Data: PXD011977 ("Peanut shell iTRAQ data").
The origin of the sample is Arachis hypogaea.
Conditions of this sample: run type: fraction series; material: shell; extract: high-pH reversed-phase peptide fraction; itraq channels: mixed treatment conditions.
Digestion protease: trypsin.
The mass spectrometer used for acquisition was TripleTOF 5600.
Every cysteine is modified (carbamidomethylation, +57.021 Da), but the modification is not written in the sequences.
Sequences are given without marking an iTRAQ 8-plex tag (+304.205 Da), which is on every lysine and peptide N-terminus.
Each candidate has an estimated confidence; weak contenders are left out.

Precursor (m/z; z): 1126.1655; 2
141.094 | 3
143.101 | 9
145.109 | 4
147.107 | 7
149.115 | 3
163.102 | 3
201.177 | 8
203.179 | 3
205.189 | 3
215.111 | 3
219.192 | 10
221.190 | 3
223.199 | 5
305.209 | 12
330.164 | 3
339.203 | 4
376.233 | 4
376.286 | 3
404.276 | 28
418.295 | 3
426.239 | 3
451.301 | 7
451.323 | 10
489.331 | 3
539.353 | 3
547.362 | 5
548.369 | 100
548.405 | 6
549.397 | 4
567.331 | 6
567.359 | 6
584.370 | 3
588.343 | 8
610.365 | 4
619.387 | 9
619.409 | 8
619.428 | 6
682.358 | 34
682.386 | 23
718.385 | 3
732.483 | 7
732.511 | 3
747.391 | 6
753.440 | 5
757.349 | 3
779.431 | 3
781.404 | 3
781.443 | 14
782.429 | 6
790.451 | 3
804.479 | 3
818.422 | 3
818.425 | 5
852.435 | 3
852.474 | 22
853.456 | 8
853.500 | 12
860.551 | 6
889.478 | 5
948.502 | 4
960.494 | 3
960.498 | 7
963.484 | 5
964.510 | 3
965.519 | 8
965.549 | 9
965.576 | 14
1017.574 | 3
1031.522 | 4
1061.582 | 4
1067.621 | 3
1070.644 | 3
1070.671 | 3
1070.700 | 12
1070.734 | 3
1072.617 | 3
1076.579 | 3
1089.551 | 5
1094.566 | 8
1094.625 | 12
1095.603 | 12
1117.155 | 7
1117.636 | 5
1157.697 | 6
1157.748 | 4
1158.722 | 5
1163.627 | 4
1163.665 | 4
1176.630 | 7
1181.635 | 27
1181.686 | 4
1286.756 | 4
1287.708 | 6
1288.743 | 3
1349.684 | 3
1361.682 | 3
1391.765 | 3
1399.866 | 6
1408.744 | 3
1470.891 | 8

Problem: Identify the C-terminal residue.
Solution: Lysine [K].

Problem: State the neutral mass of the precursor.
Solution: Applying (m/z − 1.00728) × 2 yields 2250.316 Da.

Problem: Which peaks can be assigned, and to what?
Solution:
m/z 330.164: internal IES
m/z 339.203: internal PLQ
m/z 376.286: a1
m/z 404.276: b1
m/z 451.323: y1
m/z 539.353: a2
m/z 548.369: y2
m/z 619.409: y3
m/z 682.358: b3
m/z 732.483: y4
m/z 753.440: a4
m/z 781.443: b4
m/z 852.474: b5
m/z 860.551: y5
m/z 965.549: b6
m/z 1070.700: y7
m/z 1076.579: b7-H2O
m/z 1094.625: b7
m/z 1117.155: prec-H2O++
m/z 1117.636: prec-NH3++
m/z 1157.697: y8
m/z 1163.627: b8-H2O
m/z 1181.635: b8
m/z 1286.756: y9
m/z 1391.765: b10
m/z 1399.866: y10
m/z 1470.891: y11

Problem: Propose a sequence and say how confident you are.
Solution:
  VYDVAIESPLQLAPK - 99%